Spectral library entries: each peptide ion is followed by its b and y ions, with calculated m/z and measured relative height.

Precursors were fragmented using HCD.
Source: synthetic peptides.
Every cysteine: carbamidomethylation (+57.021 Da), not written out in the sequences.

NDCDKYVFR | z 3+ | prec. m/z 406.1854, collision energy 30
161.597=1% = y2^2
175.119=32% = y1
211.132=3% = y3^2
230.077=4% = b2
292.663=1% = y4^2
322.187=100% = y2
356.711=6% = y5^2
414.224=10% = y6^2
421.256=70% = y3
494.239=21% = y7^2
505.135=2% = b4
551.753=11% = y8^2
584.319=60% = y4
712.414=10% = y5
796.293=1% = b6
827.441=10% = y6

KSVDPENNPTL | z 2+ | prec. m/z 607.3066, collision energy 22
132.102=5% = y1
216.134=1% = b2
233.150=3% = y2
315.203=8% = b3
330.202=62% = y3
430.230=45% = b4
442.709=21% = b8^2
444.245=9% = y4
491.235=18% = b9^2
527.282=1% = b5
541.759=100% = b10^2
558.288=3% = y5
656.325=6% = b6
687.331=1% = y6
770.368=14% = b7
784.384=30% = y7
884.411=94% = b8
899.411=8% = y8
981.464=1% = b9
998.479=1% = y9
1082.511=8% = b10
1085.511=1% = y10

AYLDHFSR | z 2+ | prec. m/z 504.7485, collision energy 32
175.119=11% = y1
235.108=62% = b2
262.151=13% = y2
273.643=38% = y4^2
331.156=28% = y5^2
348.192=6% = b3
374.177=1% = b6^2
387.698=53% = y6^2
409.219=34% = y3
463.219=2% = b4
469.230=46% = y7^2
546.278=100% = y4
600.278=4% = b5
661.305=100% = y5
747.346=2% = b6
774.389=95% = y6
834.378=1% = b7
937.453=7% = y7

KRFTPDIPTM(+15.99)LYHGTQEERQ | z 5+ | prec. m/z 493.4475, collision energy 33
147.076=38% = y1
216.640=1% = b3^2
267.163=2% = b4^2
285.203=2% = b2
303.178=23% = y2
315.690=4% = b5^2
345.164=2% = y5^2
373.203=84% = b6^2
401.878=2% = b10^3
429.745=100% = b7^2
432.220=56% = y3
478.272=10% = b8^2
492.728=27% = y8^2
528.795=10% = b9^2
533.319=6% = b4
535.916=3% = y13^3
561.263=54% = y4
574.260=10% = y9^2
602.313=7% = b10^2
630.802=18% = y10^2
689.321=7% = y5
704.320=15% = y11^2
745.399=52% = b6
754.844=5% = y12^2
790.369=3% = y6
847.390=17% = y7
858.483=27% = b7
984.449=6% = y8
1147.513=3% = y9

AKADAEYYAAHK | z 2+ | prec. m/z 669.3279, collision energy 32
147.113=10% = y1
200.139=51% = b2
271.176=19% = b3
284.172=41% = y2
355.209=20% = y3
386.203=19% = b4
426.246=17% = y4
457.241=6% = b5
534.243=2% = y9^2
569.762=8% = y10^2
586.283=7% = b6
589.309=19% = y5
596.275=4% = b11^2
633.809=27% = y11^2
749.346=4% = b7
752.373=24% = y6
881.415=21% = y7
912.410=5% = b8
952.452=31% = y8
983.447=10% = b9
1054.484=14% = b10
1067.479=40% = y9
1138.516=100% = y10
1191.543=4% = b11

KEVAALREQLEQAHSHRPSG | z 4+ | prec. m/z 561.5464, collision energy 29
163.071=1% = y2
258.145=3% = b2
260.124=4% = y3
320.662=4% = y6^2
357.213=4% = b3
389.191=10% = y7^2
416.225=2% = y4
424.710=3% = y8^2
428.250=1% = b4
488.739=3% = y9^2
499.287=1% = b5
513.291=2% = b9^2
535.290=5% = b14^3
544.605=1% = y14^3
553.284=23% = y5
564.301=2% = b15^3
569.833=2% = b10^2
582.299=4% = y15^3
605.978=9% = y16^3
609.802=1% = y11^2
629.658=33% = y17^3
634.354=6% = b11^2
640.316=20% = y6
662.021=4% = b17^3
662.680=76% = y18^3
673.832=1% = y12^2
698.383=3% = b12^2
705.695=100% = y19^3
733.902=6% = b13^2
738.353=3% = y13^2
777.375=7% = y7
848.412=3% = y8
908.464=1% = y16^2
943.983=2% = y17^2
976.471=1% = y9